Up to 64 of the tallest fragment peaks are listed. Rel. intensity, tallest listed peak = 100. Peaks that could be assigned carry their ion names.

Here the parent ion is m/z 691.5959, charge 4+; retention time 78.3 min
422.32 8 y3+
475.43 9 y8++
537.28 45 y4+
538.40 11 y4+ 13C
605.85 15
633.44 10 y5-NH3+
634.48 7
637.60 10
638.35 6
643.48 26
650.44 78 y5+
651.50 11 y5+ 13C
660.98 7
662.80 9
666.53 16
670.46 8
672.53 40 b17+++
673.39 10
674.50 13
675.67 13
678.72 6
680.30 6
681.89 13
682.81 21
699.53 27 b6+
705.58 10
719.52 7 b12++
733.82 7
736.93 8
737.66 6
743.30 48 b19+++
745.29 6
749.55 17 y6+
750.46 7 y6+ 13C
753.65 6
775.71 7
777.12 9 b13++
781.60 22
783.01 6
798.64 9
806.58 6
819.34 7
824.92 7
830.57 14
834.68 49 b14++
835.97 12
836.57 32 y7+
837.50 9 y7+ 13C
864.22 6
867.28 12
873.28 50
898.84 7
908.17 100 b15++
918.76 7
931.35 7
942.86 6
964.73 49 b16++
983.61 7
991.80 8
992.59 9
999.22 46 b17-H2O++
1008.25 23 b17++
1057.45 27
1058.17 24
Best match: KDPSRDFLDSLYDDFLSVLDFQK (prob. 99%)
Precursor error: +3.8 ppm
Intensity explained: 57%
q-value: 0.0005
Protein: Mitochondria-eating protein (CGI_10018082, K1R4F5)
Position in protein: 594-616
Taxon: Magallana gigas
Measured neutral mass: 2762.354 Da
Stretches of unproven order: K1-D6, F7-Y12, F21-K23

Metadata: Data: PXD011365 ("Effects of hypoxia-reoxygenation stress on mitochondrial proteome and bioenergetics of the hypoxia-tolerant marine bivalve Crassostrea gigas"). The sample derives from Magallana gigas. Gill mitochondria isolated; total proteins separated by 1D PAGE and in-gel trypsin digested (LTQ Orbitrap Classic), or phosphoproteins enriched with Pro-Q Diamond, short 1D PAGE cleanup, in-gel digestion, StageTips; C18 nanoLC, data-dependent CID MS/MS on LTQ Orbitrap Velos. Sample details: material: gill mitochondria. Digestion was done with trypsin. The peptide ions were fragmented by CID. Fragment m/z values are accurate only to about 0.5.